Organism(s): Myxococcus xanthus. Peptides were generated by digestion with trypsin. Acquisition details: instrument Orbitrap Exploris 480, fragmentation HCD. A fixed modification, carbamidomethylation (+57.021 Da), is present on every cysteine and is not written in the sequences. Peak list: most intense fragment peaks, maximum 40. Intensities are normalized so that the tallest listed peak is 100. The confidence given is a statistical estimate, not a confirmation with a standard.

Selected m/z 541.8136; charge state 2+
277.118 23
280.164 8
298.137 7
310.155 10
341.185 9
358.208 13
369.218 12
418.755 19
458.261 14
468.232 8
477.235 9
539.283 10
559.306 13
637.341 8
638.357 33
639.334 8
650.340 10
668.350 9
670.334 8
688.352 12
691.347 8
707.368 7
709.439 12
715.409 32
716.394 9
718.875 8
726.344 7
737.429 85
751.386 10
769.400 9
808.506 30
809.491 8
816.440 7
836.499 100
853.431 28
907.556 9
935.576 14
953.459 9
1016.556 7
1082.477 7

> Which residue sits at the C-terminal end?
Glutamate, E.

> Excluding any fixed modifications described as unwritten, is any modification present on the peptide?
None to report.

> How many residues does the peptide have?
Residues: 10.

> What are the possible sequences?
1. LRPGDVVVVE, probability 0.98

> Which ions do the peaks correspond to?
716.394 [y7]; 638.357 [b6]; 737.429 [b7]; 369.218 [b7 2+]; 836.499 [b8]; 418.755 [b8 2+]; 935.576 [b9]; 709.439 [a7]; 808.506 [a8]

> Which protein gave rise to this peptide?
Sugar ABC transporter substrate-binding protein (HNV28_18185, A0A4Y6CMW7), residues 211 to 220 (other genes whose proteins hold it: 1).

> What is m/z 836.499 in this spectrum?
The annotation at m/z 836.499 is b8, which stands for the first 8 residues (LRPGDVVV), charge 1+.

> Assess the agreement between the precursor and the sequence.
Calc. m/z 541.8139, error -0.5 ppm.